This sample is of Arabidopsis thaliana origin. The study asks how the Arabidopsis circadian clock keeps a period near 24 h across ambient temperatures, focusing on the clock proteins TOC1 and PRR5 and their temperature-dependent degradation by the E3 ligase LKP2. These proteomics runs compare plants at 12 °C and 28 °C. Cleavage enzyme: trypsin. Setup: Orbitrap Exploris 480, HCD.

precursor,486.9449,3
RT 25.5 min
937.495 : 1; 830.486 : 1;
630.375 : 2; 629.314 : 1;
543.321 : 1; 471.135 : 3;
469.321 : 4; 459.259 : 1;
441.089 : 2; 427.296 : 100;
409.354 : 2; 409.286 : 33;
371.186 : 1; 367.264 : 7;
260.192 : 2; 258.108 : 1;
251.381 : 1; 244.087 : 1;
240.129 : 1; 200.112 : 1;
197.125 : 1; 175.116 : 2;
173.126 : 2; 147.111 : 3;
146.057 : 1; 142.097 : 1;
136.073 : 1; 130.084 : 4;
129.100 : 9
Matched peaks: y1 (147.11), y2 (260.19), y6 (630.38), y8 (830.49), b5 (629.31), y1-H2O (129.10), y1-NH3 (130.08), b2-H2O (240.13), internal DQ (244.09), internal DAAL (371.19)
Shortlist:
  KEDQKTVDAALIK 90%
Elemental formula: C63H111N17O22; Error: +2.7 ppm; Matched intensity: 14%; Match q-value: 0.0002; Precursor neutral mass: 1457.813 Da; Order not fixed by the main ion series: K1-K5, T6-V7, D8-L11